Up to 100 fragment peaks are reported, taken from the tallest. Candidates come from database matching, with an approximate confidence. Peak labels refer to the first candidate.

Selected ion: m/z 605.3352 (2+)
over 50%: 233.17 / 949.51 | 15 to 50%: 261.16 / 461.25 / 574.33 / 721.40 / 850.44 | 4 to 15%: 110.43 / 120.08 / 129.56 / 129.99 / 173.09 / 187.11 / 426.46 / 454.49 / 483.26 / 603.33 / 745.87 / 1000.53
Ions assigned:
* 949.51 = y8+
* 233.17 = a2+
* 850.44 = y7+
* 721.40 = y6+
* 261.16 = b2+
* 461.25 = y4+
* 574.33 = y5+
* 120.08 = immonium F
Best match: FIVEFIGQTR
Confidence: 99%
Chemical formula: C57H88N14O15
Error: +0.4 ppm
Matched intensity: 80%
Bond coverage: 5 of 9
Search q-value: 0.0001
Protein's organism: Ferrimicrobium acidiphilum
Observed mass: 1208.656 Da

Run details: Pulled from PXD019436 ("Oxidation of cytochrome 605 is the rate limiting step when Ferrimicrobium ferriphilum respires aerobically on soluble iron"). Taxon: Ferrimicrobium acidiphilum DSM 19497. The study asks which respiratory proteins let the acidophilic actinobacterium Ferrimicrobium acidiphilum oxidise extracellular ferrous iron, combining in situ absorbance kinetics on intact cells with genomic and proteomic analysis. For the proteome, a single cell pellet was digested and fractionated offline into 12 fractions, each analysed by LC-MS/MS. Recorded for this sample: strain: DSM 19497; material: cells. Proteolytic enzyme: trypsin. For these measurements the instrument was Orbitrap Fusion and fragmentation was done by HCD.